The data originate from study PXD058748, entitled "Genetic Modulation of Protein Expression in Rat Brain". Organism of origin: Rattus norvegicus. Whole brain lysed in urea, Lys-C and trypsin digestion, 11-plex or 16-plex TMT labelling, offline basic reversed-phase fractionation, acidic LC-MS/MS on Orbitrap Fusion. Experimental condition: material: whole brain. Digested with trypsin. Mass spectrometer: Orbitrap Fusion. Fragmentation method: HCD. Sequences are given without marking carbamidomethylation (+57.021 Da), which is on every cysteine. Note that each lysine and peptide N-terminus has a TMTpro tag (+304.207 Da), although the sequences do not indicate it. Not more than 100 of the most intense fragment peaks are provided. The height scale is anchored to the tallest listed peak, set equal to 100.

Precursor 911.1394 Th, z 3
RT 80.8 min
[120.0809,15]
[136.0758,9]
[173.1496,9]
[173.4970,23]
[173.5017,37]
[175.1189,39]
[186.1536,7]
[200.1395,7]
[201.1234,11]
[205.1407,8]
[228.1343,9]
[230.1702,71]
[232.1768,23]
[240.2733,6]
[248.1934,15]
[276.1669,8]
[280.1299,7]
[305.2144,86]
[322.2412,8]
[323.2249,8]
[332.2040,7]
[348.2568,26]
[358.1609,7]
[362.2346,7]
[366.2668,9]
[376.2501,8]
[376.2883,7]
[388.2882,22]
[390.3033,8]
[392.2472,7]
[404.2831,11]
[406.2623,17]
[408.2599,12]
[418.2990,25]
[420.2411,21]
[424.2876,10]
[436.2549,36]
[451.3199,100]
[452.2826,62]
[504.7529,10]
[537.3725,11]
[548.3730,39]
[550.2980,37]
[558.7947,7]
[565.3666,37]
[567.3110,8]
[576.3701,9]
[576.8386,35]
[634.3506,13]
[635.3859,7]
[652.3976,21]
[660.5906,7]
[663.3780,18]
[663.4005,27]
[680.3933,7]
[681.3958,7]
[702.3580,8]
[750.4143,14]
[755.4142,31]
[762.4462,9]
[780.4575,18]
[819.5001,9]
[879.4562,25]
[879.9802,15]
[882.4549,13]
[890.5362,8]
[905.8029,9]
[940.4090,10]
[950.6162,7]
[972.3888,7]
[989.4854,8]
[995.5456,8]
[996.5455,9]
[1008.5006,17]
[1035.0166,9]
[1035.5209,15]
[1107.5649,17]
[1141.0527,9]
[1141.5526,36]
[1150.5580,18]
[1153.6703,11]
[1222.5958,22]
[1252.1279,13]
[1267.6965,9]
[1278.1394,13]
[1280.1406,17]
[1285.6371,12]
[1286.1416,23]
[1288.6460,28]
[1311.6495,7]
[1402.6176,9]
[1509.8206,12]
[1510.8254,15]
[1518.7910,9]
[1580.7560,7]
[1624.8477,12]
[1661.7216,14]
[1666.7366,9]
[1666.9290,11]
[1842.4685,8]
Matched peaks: 451.3199 [y1 +K] | 663.4005 [y3 +PD] | 332.2040 [y3++] | 819.5001 [y4 +R] | 890.5362 [y5 +A] | 576.8386 [y7++ +YV] | 1267.6965 [y8 +D] | 634.3506 [y8++] | 1509.8206 [y10 +LE] | 755.4142 [y10++] | 1624.8477 [y11 +D] | 436.2549 [b1 +M] | 550.2980 [b2 +N] | 663.3780 [b3 +L] | 750.4143 [b4 +S] | 879.4562 [b5 +E] | 1008.5006 [b6 +E] | 1107.5649 [b7 +V] | 1222.5958 [b8 +D] | 1035.0166 [b15++] | 1141.0527 [b17++ +PD] | 408.2599 [a1] | 635.3859 [a3] | 358.1609 [int. EEV] | 136.0758 [immonium Y] | 305.2144 [tag ion] | 1035.5209 [b15++ isotope] | 1510.8254 [y10 isotope]
Candidate peptides:
#1 MNLSEEVDLEDYVARPDK | 99%
Molecular formula: C106[13C]14H193N25[15N]4O40S
Theoretical neutral mass: 2730.4031 Da
Precursor error: -2.5 ppm
Intensity explained: 36%
Bonds covered: 14 of 17
Source protein: 26S proteasome regulatory subunit 6B (Psmc4, Q63570)
Position in protein: 352-369
Species: Rattus norvegicus
Measured neutral mass: 2730.396 Da